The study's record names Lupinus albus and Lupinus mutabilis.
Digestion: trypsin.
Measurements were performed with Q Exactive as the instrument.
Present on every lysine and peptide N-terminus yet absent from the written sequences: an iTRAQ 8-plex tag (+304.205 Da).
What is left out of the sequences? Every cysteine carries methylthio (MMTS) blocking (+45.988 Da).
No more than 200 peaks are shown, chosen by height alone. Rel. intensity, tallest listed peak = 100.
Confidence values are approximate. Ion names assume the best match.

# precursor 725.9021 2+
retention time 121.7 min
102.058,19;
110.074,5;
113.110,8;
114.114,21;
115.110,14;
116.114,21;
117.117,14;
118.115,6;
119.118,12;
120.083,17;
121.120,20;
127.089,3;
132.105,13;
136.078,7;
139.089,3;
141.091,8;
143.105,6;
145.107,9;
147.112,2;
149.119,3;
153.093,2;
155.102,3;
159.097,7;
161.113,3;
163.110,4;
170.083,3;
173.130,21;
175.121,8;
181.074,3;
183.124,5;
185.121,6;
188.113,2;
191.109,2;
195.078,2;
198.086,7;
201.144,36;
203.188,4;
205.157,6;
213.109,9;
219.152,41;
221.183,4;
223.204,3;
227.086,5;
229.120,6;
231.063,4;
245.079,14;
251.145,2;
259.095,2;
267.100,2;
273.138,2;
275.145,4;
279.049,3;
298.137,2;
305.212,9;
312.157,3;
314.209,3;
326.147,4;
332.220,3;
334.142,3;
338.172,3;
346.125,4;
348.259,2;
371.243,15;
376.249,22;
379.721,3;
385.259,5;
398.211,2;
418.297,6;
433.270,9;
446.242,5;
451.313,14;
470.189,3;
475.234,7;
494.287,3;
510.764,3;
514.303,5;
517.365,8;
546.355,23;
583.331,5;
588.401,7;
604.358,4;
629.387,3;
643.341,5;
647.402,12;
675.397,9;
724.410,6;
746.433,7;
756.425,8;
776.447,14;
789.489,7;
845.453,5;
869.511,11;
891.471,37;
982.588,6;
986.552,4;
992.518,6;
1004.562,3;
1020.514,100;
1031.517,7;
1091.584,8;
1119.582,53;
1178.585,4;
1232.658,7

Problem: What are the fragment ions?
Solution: 113.110 tag reporter, 114.114 tag reporter, 115.110 tag reporter, 116.114 tag reporter, 117.117 tag reporter, 118.115 tag reporter, 119.118 tag reporter, 121.120 tag reporter, 305.212 intact tag, 314.209 y3-H2O, 332.220 y3, 346.125 internal-TED, 376.249 b1, 433.270 b2, 546.355 b3, 629.387 b4-H2O, 647.402 b4, 776.447 b5, 891.471 b6, 992.518 a7, 1020.514 b7, 1091.584 a8, 1119.582 b8, 1232.658 b9

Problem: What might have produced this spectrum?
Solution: AGLTEDEVLSL, probability 0.99

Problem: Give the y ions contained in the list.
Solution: y3.

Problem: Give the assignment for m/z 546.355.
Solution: m/z 546.355, ion b3, the first 3 residues (AGL), charge 1+.

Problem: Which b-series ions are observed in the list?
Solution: b1, b2, b3, b4, b5, b6, b7, b8 and b9.